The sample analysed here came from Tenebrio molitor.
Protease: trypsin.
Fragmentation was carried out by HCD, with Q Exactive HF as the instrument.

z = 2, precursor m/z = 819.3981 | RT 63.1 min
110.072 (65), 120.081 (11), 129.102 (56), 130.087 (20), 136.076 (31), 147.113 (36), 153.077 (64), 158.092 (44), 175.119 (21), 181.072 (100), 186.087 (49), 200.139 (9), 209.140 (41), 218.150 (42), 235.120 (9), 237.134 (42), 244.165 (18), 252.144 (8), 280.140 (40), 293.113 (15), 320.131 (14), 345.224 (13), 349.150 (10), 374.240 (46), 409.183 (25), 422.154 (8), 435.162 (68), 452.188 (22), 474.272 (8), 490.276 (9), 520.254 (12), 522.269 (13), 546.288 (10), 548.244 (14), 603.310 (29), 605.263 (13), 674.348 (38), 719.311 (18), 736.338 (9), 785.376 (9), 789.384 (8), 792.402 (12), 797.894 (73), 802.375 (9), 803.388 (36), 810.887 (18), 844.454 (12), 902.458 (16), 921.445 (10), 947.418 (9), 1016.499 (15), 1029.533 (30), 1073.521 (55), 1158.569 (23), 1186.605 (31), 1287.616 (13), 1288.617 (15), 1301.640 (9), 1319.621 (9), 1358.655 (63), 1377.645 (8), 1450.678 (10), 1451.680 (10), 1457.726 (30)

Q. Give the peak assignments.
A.
m/z 110.072: H immonium
m/z 129.102: y1-H2O
m/z 130.087: y1-NH3
m/z 147.113: y1
m/z 153.077: a1
m/z 181.072: b1
m/z 186.087: internal-AGG
m/z 200.139: y2-H2O
m/z 218.150: y2
m/z 252.144: a2
m/z 280.140: b2
m/z 374.240: y4
m/z 452.188: b4
m/z 546.288: y6
m/z 603.310: y7
m/z 674.348: y8
m/z 719.311: b7-NH3
m/z 736.338: b7
m/z 785.376: y9-H2O
m/z 803.388: y9
m/z 810.887: p-NH3^2
m/z 902.458: y10
m/z 947.418: b9-NH3
m/z 1016.499: y11
m/z 1073.521: y12
m/z 1186.605: y13
m/z 1301.640: y14
m/z 1358.655: y15
m/z 1457.726: y16

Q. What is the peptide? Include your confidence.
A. {"[Carbamyl]-HVGDLGNVEAGGDGVAK": 0.90}